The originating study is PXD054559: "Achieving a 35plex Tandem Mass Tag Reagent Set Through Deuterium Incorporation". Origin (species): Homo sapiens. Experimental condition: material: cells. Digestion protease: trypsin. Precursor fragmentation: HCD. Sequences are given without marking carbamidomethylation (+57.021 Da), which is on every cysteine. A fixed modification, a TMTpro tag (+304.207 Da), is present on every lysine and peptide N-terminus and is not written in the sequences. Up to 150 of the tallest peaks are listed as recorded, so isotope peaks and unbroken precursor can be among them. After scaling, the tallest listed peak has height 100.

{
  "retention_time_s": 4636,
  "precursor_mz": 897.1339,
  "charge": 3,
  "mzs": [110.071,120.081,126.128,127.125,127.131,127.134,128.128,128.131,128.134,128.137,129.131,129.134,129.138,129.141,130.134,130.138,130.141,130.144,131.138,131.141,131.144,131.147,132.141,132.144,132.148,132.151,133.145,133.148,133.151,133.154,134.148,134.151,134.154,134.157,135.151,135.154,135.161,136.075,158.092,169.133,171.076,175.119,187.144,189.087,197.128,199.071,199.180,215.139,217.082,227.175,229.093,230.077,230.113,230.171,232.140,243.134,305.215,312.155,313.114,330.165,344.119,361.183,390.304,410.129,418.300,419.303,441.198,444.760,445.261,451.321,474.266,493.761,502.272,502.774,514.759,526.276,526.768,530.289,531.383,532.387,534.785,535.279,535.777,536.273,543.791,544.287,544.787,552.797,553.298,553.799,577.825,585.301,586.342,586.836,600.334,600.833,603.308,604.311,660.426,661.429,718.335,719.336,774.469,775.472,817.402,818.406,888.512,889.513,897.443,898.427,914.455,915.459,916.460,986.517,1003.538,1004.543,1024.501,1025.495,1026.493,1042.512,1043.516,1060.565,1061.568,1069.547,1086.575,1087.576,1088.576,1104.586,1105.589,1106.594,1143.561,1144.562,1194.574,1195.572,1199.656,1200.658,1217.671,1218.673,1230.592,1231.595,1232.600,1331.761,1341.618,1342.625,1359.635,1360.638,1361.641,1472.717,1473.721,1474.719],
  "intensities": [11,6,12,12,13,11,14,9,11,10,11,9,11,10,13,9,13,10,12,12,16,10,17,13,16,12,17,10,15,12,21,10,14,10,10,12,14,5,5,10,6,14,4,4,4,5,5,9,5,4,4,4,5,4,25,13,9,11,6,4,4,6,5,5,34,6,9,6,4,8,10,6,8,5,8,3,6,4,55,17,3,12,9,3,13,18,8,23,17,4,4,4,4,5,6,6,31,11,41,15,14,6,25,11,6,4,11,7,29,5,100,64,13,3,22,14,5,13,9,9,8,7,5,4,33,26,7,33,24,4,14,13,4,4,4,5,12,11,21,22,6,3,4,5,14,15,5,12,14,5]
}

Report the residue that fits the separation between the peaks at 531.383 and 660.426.
The step is 129.043; glutamate (E) has residue mass 129.043 and matches it.

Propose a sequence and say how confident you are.
LIENNDTILESTQPVDELEGR
Estimated probability: 0.99

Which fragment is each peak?
126.128 (reporter ion), 127.125 (reporter ion), 127.131 (reporter ion), 127.134 (reporter ion), 128.128 (reporter ion), 128.131 (reporter ion), 128.134 (reporter ion), 128.137 (reporter ion), 129.131 (reporter ion), 129.134 (reporter ion), 129.138 (reporter ion), 129.141 (reporter ion), 130.134 (reporter ion), 130.138 (reporter ion), 130.141 (reporter ion), 130.144 (reporter ion), 131.138 (reporter ion), 131.141 (reporter ion), 131.144 (reporter ion), 131.147 (reporter ion), 132.141 (reporter ion), 132.144 (reporter ion), 132.148 (reporter ion), 132.151 (reporter ion), 133.145 (reporter ion), 133.148 (reporter ion), 133.151 (reporter ion), 133.154 (reporter ion), 134.148 (reporter ion), 134.151 (reporter ion), 134.154 (reporter ion), 134.157 (reporter ion), 135.151 (reporter ion), 135.154 (reporter ion), 135.161 (reporter ion), 158.092 (y1-17), 169.133 (PV-28 internal), 171.076 (ST-18 internal), 175.119 (y1), 187.144 (TI-28 internal), 189.087 (ST internal), 197.128 (PV internal), 199.071 (DT-18 internal), 199.180 (IL-28 internal), 215.139 (TI internal), 217.082 (DT internal), 227.175 (IL internal), 229.093 (NN internal), 230.077 (ND internal), 230.113 (TQ internal), 232.140 (y2), 243.134 (IE internal), 305.215 (whole tag), 312.155 (PVD internal), 330.165 (DTI internal), 344.119 (NND internal), 361.183 (y3), 390.304 (a1), 418.300 (b1), 419.303 (b1 isotope), 441.198 (PVDE internal), 474.266 (y4), 531.383 (b2), 532.387 (b2 isotope), 585.301 (y5-18), 603.308 (y5), 604.311 (y5 isotope), 660.426 (b3), 661.429 (b3 isotope), 718.335 (y6), 719.336 (y6 isotope), 774.469 (b4), 775.472 (b4 isotope), 817.402 (y7), 818.406 (y7 isotope), 888.512 (b5), 889.513 (b5 isotope), 914.455 (y8), 915.459 (y8 isotope), 916.460 (y8 2nd isotope), 986.517 (b6-17), 1003.538 (b6), 1004.543 (b6 isotope), 1024.501 (y9-18), 1025.495 (y9-17), 1026.493 (y9-17 isotope), 1042.512 (y9), 1043.516 (y9 isotope), 1086.575 (b7-18), 1087.576 (b7-18 isotope), 1088.576 (b7-18 2nd isotope), 1104.586 (b7), 1105.589 (b7 isotope), 1106.594 (b7 2nd isotope), 1143.561 (y10), 1144.562 (y10 isotope), 1199.656 (b8-18), 1200.658 (b8-18 isotope), 1217.671 (b8), 1218.673 (b8 isotope), 1230.592 (y11), 1231.595 (y11 isotope), 1232.600 (y11 2nd isotope), 1341.618 (y12-18), 1342.625 (y12-18 isotope), 1359.635 (y12), 1360.638 (y12 isotope), 1361.641 (y12 2nd isotope), 1472.717 (y13), 1473.721 (y13 isotope), 1474.719 (y13 2nd isotope)